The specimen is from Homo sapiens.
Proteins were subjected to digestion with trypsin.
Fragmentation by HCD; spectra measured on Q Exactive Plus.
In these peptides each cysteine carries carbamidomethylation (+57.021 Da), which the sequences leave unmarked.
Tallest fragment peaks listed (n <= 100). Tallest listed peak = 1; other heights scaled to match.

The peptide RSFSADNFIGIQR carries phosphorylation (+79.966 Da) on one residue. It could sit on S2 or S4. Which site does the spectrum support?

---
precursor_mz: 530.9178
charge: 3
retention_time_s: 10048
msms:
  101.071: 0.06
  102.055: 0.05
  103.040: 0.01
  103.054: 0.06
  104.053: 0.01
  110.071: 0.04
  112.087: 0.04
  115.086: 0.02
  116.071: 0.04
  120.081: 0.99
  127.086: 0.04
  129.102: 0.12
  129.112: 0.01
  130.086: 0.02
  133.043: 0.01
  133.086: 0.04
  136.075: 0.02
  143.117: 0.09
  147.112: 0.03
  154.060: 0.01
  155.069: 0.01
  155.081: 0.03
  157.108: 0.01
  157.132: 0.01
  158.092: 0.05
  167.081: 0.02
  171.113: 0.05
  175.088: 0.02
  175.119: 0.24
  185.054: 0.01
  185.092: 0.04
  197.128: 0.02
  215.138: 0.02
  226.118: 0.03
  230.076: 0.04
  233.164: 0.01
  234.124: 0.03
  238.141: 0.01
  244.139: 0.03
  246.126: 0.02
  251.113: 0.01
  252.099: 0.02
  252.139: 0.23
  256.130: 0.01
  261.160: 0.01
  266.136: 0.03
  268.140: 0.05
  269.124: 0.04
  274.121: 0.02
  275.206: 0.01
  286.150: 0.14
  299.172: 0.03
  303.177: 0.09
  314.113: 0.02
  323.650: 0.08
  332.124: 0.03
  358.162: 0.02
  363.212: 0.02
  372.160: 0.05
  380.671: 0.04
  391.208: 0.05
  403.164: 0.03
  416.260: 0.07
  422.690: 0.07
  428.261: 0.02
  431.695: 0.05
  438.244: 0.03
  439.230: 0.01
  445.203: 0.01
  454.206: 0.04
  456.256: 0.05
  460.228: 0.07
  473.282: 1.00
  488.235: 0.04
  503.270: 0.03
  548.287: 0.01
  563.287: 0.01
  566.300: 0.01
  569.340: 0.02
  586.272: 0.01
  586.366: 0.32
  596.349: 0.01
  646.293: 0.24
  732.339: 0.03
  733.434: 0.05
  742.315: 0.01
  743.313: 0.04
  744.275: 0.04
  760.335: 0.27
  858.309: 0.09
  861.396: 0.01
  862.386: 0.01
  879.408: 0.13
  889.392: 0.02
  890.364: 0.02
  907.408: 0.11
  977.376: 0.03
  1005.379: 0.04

The residue carrying it is S4: RSFS[+79.9663]ADNFIGIQR. S4 fits b(2) at 244.139 and b(3) at 391.208; the alternative, S2, fails to.

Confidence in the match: very strong
Ions assigned: imm Q (101.071), imm R-NH3 (112.087), imm F (120.081), a(1) (129.112), IG-CO internal (143.117), y(1)-H2O (157.108), y(1)-NH3 (158.092), IG internal (171.113), y(1) (175.119), DN internal (230.076), FI-CO internal (233.164), b(2) (244.139), FI internal (261.160), b(5)-H3PO4²⁺ (266.136), y(2)-NH3 (286.150), GIQ internal (299.172), y(2) (303.177), b(6)-H3PO4²⁺ (323.650), a(3) (363.212), b(7)-H3PO4²⁺ (380.671), b(3) (391.208), y(3) (416.260), b(8)-H3PO4²⁺ (454.206), y(4)-NH3 (456.256), b(4)-H3PO4 (460.228), y(4) (473.282), y(5)-NH3 (569.340), y(5) (586.366), b(6)-H3PO4 (646.293), y(6) (733.434), b(6) (744.275), b(7)-H3PO4 (760.335), b(7) (858.309), b(8)-H3PO4 (907.408), b(8) (1005.379)